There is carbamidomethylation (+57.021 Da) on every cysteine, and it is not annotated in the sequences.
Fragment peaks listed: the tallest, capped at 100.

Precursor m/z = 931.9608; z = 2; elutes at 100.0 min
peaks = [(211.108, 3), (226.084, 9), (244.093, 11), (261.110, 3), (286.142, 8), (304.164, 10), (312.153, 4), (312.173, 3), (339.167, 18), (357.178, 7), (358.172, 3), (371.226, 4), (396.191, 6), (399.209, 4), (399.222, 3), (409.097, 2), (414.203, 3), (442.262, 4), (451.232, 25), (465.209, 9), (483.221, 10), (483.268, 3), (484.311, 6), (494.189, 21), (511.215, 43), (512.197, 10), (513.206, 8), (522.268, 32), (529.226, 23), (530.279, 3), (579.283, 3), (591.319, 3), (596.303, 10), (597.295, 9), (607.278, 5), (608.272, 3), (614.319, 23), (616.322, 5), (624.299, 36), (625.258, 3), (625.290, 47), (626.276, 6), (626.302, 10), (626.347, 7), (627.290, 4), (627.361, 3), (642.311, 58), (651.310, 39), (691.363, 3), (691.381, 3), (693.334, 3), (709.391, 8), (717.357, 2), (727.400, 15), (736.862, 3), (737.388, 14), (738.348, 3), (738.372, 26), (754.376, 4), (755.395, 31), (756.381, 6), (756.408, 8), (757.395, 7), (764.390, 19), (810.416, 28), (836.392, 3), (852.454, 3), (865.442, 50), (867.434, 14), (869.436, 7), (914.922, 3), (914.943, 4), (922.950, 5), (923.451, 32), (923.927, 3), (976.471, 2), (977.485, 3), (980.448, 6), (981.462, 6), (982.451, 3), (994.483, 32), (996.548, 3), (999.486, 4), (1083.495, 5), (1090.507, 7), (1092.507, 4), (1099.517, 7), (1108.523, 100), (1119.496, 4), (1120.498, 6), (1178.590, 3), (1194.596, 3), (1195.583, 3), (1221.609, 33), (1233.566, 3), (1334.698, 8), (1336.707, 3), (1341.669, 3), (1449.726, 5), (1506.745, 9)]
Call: ENLGDLINETLEAFER
Conf.: about even
Also possible: ENIGDLINETLEAFER [about even]
Annotated peaks (first sequence): 226.084 [b2-H2O] | 244.093 [b2] | 286.142 [internal-LGD] | 304.164 [y2] | 339.167 [b3-H2O] | 357.178 [b3] | 396.191 [b4-H2O] | 399.222 [internal-LGDL] | 414.203 [b4] | 451.232 [y3] | 511.215 [b5-H2O] | 512.197 [b5-NH3] | 522.268 [y4] | 529.226 [b5] | 614.319 [a6] | 624.299 [b6-H2O] | 625.290 [b6-NH3] | 642.311 [b6] | 651.310 [y5] | 727.400 [a7] | 737.388 [b7-H2O] | 738.372 [b7-NH3] | 755.395 [b7] | 764.390 [y6] | 810.416 [y14(2+)] | 865.442 [y7] | 867.434 [y15(2+)] | 869.436 [b8] | 922.950 [p-H2O(2+)] | 923.451 [p-NH3(2+)] | 976.471 [y8-H2O] | 981.462 [b9-NH3] | 994.483 [y8] | 1090.507 [y9-H2O] | 1099.517 [b10] | 1108.523 [y9] | 1194.596 [b11-H2O] | 1195.583 [b11-NH3] | 1221.609 [y10] | 1334.698 [y11] | 1341.669 [b12] | 1449.726 [y12] | 1506.745 [y13]

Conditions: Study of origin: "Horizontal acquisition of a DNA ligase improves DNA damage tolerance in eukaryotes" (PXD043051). Taxon: Adineta vaga. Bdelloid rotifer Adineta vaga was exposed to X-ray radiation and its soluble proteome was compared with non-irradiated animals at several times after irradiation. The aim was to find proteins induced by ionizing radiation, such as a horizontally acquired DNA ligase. Experimental condition: material: whole animal soluble protein extract. The proteins underwent trypsin digestion. Source instrument: timsTOF Pro.